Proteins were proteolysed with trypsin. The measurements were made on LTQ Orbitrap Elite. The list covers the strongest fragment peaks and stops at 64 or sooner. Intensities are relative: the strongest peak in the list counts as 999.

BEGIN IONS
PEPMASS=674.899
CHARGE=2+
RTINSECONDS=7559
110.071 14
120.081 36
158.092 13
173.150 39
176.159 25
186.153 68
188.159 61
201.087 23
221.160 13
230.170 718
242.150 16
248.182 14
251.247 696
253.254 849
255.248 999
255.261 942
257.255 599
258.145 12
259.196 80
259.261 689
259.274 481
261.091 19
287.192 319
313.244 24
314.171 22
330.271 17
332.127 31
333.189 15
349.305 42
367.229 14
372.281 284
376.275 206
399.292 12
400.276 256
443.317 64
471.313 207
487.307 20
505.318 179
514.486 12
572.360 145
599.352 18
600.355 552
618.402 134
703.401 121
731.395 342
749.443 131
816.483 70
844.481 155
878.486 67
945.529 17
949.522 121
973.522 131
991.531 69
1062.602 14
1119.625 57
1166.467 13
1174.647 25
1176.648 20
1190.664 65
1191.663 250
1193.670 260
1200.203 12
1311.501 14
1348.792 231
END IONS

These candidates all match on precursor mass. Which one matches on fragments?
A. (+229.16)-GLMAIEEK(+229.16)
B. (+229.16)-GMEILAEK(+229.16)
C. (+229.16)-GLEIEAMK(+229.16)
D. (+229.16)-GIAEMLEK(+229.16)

(+229.16)-GIAEMLEK(+229.16), labeled D.

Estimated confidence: high
Fragment matches:
y1 376.28
y2 505.32
y3 618.40
y4 749.44
y5 878.49
y6 949.52
y7 1062.60
b1 287.19
b2 400.28
b3 471.31
b4 600.36
b5 731.40
b6 844.48
b7 973.52
y2-H2O 487.31
a1 259.20
a2 372.28
a3 443.32
a4 572.36
a5 703.40
a6 816.48
a7 945.53
precursor 1348.79
IAE internal 314.17
AEM internal 332.13
intact tag 230.17